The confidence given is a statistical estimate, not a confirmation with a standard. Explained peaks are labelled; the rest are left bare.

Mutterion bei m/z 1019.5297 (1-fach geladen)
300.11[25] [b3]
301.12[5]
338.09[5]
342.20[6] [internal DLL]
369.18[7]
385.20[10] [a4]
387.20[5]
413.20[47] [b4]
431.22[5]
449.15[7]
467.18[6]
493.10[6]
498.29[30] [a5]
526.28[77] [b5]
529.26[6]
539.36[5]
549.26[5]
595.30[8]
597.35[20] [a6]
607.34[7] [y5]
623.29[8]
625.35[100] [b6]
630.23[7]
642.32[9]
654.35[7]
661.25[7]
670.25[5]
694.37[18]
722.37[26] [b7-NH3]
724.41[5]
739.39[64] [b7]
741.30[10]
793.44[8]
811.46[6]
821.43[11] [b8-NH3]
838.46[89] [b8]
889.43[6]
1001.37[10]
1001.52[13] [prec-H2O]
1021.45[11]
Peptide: PSDLLVNVY, probability 0.99
Chemical formula: C47H74N10O15; Theoretical neutral mass: 1018.5335 Da; Cleavages seen: 6 of 8; Measured neutral mass: 1018.522 Da

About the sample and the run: The specimen is from Homo sapiens. The sample: material: pleural effusion cells; clinical group: epithelioid malignant pleural mesothelioma; extract: HLA class I peptides (W6/32 immunoprecipitation). The spectra come from peptides that were not subjected to protease digestion. The measurements were made on Bruker Daltonics timsTOF series.